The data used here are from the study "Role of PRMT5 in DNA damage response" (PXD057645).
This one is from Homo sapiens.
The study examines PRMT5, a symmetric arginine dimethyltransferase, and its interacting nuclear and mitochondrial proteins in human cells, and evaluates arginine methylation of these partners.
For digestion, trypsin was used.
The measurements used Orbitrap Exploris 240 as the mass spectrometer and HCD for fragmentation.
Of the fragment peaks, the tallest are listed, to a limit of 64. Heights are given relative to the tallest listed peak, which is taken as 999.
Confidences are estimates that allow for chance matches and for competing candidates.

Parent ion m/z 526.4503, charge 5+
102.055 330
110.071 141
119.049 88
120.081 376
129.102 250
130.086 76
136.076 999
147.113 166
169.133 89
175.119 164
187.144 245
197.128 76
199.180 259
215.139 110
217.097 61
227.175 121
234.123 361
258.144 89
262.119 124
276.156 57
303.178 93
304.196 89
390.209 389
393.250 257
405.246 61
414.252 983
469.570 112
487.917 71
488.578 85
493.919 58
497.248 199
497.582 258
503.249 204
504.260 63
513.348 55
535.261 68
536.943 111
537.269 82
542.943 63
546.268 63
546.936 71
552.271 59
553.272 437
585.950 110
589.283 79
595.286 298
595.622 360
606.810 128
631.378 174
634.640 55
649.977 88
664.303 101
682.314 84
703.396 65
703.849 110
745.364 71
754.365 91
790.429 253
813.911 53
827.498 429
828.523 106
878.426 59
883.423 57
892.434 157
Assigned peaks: 102.055 (a1+); 110.071 (immonium H); 120.081 (immonium F); 136.076 (immonium Y); 175.119 (y1+); 303.178 (y2+); 390.209 (y3+); 469.570 (b12+++); 503.249 (b13+++); 535.261 (y4-H2O+); 552.271 (b14+++); 553.272 (y4+); 595.286 (b15+++); 595.622 (b15+++ iso1); 606.810 (b10++); 664.303 (y5-H2O+); 682.314 (y5+); 703.849 (b12++); 745.364 (b13-H2O++); 754.365 (b13++); 883.423 (b15-H2O++); 892.434 (b15++)
Sequences that fit:
  ERETPPRFAQHGTFEYEYSQR (99%)
Mods: none
Matched intensity: 44%
Backbone bonds with an ion: 10 of 20
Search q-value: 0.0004
From protein: Splicing factor, proline- and glutamine-rich (SFPQ, P23246)
Observed mass: 2627.215 Da